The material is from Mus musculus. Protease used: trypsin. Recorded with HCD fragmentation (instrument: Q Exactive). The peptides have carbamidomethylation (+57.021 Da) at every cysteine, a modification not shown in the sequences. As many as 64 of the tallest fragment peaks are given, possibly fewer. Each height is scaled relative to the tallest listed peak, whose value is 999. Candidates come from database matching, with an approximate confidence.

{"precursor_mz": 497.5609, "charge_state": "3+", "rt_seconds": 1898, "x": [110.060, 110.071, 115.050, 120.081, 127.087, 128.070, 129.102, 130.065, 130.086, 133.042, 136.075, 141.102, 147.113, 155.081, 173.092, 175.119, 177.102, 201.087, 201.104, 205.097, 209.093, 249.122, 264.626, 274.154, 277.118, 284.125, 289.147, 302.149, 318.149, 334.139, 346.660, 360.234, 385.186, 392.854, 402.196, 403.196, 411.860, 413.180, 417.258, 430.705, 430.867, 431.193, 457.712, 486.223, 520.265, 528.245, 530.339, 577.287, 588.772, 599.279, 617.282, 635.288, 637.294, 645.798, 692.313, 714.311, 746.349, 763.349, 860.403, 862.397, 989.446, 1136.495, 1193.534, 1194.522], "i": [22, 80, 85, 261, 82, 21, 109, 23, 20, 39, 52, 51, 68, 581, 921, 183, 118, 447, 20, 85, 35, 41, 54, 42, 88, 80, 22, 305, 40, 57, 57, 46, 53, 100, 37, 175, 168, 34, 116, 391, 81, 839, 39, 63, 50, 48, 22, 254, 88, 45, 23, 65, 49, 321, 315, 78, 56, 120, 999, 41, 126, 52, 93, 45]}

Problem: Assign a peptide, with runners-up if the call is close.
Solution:
1. AEPGFEPADCK(+114.04)R 99%

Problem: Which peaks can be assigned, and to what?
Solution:
* 120.081 = Imm-F
* 127.087 = PG-CO internal
* 133.042 = Imm-C(cam)
* 155.081 = PG internal
* 173.092 = a2
* 175.119 = y1
* 177.102 = GF-CO internal
* 201.087 = b2
* 205.097 = GF internal
* 249.122 = FE-CO internal
* 277.118 = FE internal
* 284.125 = EPG internal
* 289.147 = y3++
* 302.149 = PGF internal
* 334.139 = GFE internal
* 346.660 = y4++
* 417.258 = y2
* 430.705 = y6++
* 430.867 = y10+++
* 431.193 = EPGF internal
* 486.223 = y7-H2O++
* 528.245 = PGFEP internal
* 577.287 = y3
* 599.279 = PGFEPA internal
* 645.798 = y10++
* 692.313 = y4
* 763.349 = y5
* 860.403 = y6
* 989.446 = y7
* 1193.534 = y9